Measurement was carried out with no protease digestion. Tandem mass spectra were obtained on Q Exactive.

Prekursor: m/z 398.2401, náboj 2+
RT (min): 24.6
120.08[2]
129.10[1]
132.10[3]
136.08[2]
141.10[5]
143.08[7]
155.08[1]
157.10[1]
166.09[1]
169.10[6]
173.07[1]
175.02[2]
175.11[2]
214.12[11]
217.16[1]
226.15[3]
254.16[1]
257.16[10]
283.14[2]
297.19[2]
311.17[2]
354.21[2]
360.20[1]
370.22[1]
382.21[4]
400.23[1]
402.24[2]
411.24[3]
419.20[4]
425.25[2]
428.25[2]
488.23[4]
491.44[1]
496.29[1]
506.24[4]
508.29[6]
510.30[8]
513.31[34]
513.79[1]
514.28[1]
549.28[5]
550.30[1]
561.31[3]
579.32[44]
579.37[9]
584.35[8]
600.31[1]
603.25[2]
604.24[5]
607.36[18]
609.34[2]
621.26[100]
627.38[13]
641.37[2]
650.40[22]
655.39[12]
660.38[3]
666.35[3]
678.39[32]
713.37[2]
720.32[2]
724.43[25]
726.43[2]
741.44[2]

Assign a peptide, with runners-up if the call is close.
APKAGPGVV, 0.99

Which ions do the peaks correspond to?
579.32 b7, 678.39 b8, 724.43 y8, 650.40 a8, 627.38 y7, 257.16 internal KAG, 169.10 b2, 508.29 internal PKAGPG, 141.10 a2, 561.31 b7-H2O, 660.38 b8-H2O, 354.21 internal PKAG, 297.19 b3, 425.25 b5, 428.25 y5, 283.14 internal AGPG, 217.16 y2

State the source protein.
Microtubule-associated protein RP/EB family member 1 (MAPRE1, Q15691), residues 172 to 180.

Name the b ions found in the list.
b2, b3, b5, b7 and b8.

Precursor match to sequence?
That is an error of +0.8 ppm, since the calculated m/z is 398.2398.